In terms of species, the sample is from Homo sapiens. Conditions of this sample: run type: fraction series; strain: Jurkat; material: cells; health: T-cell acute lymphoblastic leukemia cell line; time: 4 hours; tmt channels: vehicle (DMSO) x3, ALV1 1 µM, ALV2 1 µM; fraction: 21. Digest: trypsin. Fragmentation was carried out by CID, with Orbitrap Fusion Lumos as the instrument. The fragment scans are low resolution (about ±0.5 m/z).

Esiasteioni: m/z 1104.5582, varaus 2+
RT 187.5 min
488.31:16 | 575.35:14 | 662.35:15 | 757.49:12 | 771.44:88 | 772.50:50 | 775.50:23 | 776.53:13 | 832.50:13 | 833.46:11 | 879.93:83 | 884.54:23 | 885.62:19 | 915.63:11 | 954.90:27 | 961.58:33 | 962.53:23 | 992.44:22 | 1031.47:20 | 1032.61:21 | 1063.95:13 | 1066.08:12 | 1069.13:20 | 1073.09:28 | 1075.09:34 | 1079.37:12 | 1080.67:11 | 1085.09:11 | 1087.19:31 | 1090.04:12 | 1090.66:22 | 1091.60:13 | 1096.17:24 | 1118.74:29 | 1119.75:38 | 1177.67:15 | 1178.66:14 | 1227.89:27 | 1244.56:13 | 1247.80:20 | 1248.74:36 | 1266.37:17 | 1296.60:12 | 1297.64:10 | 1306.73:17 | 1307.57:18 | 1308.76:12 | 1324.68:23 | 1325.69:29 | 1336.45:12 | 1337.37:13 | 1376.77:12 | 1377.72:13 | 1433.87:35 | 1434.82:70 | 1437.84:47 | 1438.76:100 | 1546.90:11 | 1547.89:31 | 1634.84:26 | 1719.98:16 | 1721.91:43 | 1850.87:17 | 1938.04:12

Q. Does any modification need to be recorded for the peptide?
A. Modified: yes (a TMT 6/10/11-plex tag on the N-terminus).

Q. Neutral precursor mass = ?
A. 2207.102 Da, which is the difference m/z − 1.00728 multiplied by 2.

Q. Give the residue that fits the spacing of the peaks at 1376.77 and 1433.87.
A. They sit 57.10 apart, and that matches glycine (G) (residue mass 57.02).

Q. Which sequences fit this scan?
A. (tmt)-EESSLGEESFLPALSMPR
Posterior probability: 99%

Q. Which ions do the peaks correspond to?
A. b2 488.31; b3 575.35; b4 662.35; b5-18 757.49; y7 771.44; y7 13C 772.50; b5 775.50; b5 13C 776.53; b6 832.50; y8 884.54; b7 961.58; b7 13C 962.53; y9 1031.47; b8 1090.66; b8 13C 1091.60; y10 1118.74; b9 1177.67; b9 13C 1178.66; y11 1247.80; b10-18 1306.73; b10 1324.68; y12 1376.77; y12 13C 1377.72; y13 1433.87; b11 1437.84; y14 1546.90